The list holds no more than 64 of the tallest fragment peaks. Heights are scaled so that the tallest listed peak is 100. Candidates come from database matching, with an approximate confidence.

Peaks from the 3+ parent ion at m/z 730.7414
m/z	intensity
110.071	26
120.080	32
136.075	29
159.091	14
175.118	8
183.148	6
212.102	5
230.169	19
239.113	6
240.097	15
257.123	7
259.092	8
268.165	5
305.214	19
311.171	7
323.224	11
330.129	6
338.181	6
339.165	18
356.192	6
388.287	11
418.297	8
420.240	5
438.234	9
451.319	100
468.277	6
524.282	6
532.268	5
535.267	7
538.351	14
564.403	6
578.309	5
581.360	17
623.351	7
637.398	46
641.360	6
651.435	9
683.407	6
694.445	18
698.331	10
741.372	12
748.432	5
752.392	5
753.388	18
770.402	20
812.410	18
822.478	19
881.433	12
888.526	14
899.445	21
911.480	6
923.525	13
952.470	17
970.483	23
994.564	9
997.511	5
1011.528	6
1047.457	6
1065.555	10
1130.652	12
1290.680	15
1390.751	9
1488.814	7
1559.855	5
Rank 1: QQVVSVEEALLATGQWK(+304.21), confident, 99%
PTMs: a TMTpro tag on K17
Mass error: +0.3 ppm
Cleavages seen: 11 of 16
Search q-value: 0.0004
Explained peaks:
* 159.091 = Imm-W
* 239.113 = b2-H2O
* 240.097 = b2-NH3
* 257.123 = b2
* 259.092 = int EE
* 305.214 = cleaved tag
* 330.129 = int EEA
* 338.181 = b3-H2O
* 339.165 = b3-NH3
* 356.192 = b3
* 438.234 = b4-NH3
* 451.319 = y1
* 524.282 = b5-H2O
* 623.351 = b6-H2O
* 637.398 = y2
* 641.360 = b6
* 748.432 = y3-NH3
* 752.392 = b7-H2O
* 770.402 = b7
* 822.478 = y4
* 881.433 = b8-H2O
* 899.445 = b8
* 923.525 = y5
* 952.470 = b9-H2O
* 970.483 = b9
* 994.564 = y6
* 1065.555 = b10-H2O

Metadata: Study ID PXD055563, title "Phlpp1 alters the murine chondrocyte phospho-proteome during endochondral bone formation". Source organism: Mus musculus. Protein cleavage by trypsin. MS instrument: Orbitrap Fusion Lumos.